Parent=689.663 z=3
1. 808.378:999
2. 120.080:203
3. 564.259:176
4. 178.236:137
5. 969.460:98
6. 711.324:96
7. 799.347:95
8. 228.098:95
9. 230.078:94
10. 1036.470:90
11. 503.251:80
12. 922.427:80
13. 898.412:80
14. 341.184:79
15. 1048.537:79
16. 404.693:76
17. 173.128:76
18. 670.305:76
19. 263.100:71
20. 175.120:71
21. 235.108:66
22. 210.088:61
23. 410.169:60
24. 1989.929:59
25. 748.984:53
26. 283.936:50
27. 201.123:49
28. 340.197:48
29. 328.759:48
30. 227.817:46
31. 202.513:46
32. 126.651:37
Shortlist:
#1 ASSLLGTLC(+57.02)QNNPFC(+57.02)QTR | probable, 90%
Elemental formula: C85H139N27O29S2 | Calculated monoisotopic mass: 2065.9673 Da | Share of listed intensity explained: 60% | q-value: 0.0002 | Protein: Hsp70-binding protein 1 (LOC113495605, A0A7E5VPK9) | Location: 158-175 | Taxon: Trichoplusia ni | Neutral mass: 2065.967 Da | Residues whose order the peaks leave open: A1-Q10, C15-T17
Assigned peaks: 120.080 = Imm-F, 173.128 = SL-CO internal, 175.120 = y1, 201.123 = SL internal, 228.098 = b3-H2O, 341.184 = b4-H2O, 404.693 = y6 2+, 564.259 = y4, 711.324 = y5, 808.378 = y6, 922.427 = y7, 1036.470 = y8

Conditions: Organisms in this study: Spodoptera frugiperda and Trichoplusia ni. Sample conditions: strain: High Five; material: cells; extract: tryptic peptides, high pH reversed-phase prefractionated; method: MaxQuant Andromeda peak list, HCD FTMS. The digesting enzyme was trypsin. Where isotope peaks gave a fragment's charge, it was converted to its singly charged m/z.